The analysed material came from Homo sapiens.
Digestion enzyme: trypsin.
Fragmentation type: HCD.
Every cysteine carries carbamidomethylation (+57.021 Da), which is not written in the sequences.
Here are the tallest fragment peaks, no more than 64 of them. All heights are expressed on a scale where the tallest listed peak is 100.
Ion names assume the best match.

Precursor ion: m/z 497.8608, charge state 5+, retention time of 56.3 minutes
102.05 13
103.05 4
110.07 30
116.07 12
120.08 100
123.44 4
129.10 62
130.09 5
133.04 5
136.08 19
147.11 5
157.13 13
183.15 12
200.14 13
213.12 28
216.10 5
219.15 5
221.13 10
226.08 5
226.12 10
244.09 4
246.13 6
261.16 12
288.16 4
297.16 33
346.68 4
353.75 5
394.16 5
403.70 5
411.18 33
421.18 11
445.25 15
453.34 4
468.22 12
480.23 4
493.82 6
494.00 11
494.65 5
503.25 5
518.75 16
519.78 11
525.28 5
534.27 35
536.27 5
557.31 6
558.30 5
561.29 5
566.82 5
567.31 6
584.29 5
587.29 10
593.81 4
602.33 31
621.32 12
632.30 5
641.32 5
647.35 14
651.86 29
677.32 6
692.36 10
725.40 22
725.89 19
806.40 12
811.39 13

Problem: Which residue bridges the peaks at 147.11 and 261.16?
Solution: With a residue mass of 114.04, asparagine (N) matches the gap of 114.05.

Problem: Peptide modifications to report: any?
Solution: None to report.

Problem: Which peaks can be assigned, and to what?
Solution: Imm-E at 102.05; Imm-H at 110.07; Imm-F at 120.08; y1-H2O at 129.10; y1-NH3 at 130.09; a1 at 133.04; y1 at 147.11; int. AK at 200.14; int. NE-CO at 216.10; int. NE-H2O at 226.08; int. NE at 244.09; a2 at 246.13; y2 at 261.16; y7³⁺ at 297.16; b6²⁺ at 346.68; b7²⁺ at 403.70; b3 at 411.18; y3 at 421.18; y7²⁺ at 445.25; b8²⁺ at 468.22; b9²⁺ at 518.75; y4 at 534.27; y9-NH3²⁺ at 558.30; y9²⁺ at 566.82; y10-NH3²⁺ at 593.81; y10²⁺ at 602.33; b5 at 621.32; y5 at 647.35; y11²⁺ at 651.86; b6 at 692.36; y12²⁺ at 725.40; b7 at 806.40

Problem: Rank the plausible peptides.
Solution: CLHPLANETFVAKDNKILCNK (0.99)